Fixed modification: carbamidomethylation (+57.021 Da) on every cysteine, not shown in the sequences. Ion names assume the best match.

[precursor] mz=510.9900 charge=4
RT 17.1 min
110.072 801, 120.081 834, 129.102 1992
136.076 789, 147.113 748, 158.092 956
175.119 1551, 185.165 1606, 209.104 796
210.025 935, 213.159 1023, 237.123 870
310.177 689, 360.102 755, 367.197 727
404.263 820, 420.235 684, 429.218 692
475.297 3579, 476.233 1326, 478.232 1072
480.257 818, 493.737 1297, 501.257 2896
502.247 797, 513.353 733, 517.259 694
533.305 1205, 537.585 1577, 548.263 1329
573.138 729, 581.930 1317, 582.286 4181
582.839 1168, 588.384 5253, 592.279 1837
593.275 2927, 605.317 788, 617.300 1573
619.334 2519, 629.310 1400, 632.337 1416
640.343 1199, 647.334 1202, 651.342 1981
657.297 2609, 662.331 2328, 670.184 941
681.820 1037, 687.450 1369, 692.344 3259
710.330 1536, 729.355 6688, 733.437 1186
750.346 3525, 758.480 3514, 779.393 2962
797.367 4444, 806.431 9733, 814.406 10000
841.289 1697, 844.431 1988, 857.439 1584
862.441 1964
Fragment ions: 147.113 (y1 +K), 310.177 (y2 +Y), 367.197 (y3 +G), 582.286 (y5 +SQ), 729.355 (y6 +F), 617.300 (y11^2), 681.820 (y12^2 +E), 750.346 (y13^2 +H), 129.102 (y1-H2O), 478.232 (y4-NH3), 158.092 (a2), 110.072 (Imm-H), 120.081 (Imm-F), 136.076 (Imm-Y)
Interpretation: NAIDQHEGGFDKFSQGYK, 99%
Elemental formula: C90H129N25O30
Calculated mass: 2039.9337 Da
Mass error: -1.4 ppm
Bonds covered: 8 of 17
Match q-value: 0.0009
Precursor neutral mass: 2039.931 Da
Stretches of unproven order: N1-Q5, G8-K12, S14-Q15

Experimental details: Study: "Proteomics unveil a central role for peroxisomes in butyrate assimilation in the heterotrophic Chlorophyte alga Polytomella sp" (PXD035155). Sampled organism(s): Polytomella sp. SAG 198.80. Sample details: strain: SAG 198.80; material: cells; medium: HAP medium with acetate (1 gC/L); time: exponential growth phase. The digest was prepared with trypsin. The instrument used was Q Exactive HF.